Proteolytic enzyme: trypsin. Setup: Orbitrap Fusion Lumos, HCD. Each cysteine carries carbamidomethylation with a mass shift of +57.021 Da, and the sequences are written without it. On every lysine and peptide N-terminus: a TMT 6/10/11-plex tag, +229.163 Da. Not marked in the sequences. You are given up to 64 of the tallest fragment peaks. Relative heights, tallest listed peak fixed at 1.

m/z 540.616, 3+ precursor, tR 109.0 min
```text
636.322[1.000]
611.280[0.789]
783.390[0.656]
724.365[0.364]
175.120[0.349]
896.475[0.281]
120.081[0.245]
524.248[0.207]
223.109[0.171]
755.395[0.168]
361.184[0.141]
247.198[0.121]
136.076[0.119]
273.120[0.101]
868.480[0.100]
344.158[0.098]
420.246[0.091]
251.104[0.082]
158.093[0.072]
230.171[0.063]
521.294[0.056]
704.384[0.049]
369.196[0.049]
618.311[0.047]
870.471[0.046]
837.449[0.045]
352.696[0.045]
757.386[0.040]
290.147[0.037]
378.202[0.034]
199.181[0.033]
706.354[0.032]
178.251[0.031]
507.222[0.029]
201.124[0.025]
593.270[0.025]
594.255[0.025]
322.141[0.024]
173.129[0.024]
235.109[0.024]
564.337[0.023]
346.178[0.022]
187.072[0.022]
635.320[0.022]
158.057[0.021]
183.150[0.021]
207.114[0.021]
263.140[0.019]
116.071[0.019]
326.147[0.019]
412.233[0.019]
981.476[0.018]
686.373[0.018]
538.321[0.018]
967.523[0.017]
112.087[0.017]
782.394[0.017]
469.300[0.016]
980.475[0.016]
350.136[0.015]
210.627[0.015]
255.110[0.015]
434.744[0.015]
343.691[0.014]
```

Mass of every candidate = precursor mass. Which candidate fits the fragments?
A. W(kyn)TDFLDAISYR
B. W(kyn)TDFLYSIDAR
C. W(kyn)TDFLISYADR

Choice C, W(kyn)TDFLISYADR.

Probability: 90%
Ion assignments: 112.09 [Imm-R-NH3] | 120.08 [Imm-F] | 136.08 [Imm-Y] | 158.09 [y1-NH3] | 173.13 [int(IS-CO)] | 175.12 [y1] | 187.07 [int(AD)] | 201.12 [int(IS)] | 207.11 [int(YA-CO)] | 223.11 [int(SY-CO)] | 230.17 [cleaved tag] | 235.11 [int(YA)] | 251.10 [int(SY)] | 273.12 [y2-NH3] | 290.15 [y2] | 322.14 [int(SYA)] | 344.16 [y3-NH3] | 350.14 [int(YAD)] | 361.18 [y3] | 420.25 [b1] | 507.22 [y4-NH3] | 521.29 [b2] | 524.25 [y4] | 593.27 [y5-H2O] | 594.26 [y5-NH3] | 611.28 [y5] | 618.31 [b3-H2O] | 636.32 [b3] | 706.35 [y6-H2O] | 724.37 [y6] | 755.40 [a4] | 783.39 [b4] | 837.45 [y7] | 868.48 [a5] | 896.48 [b5]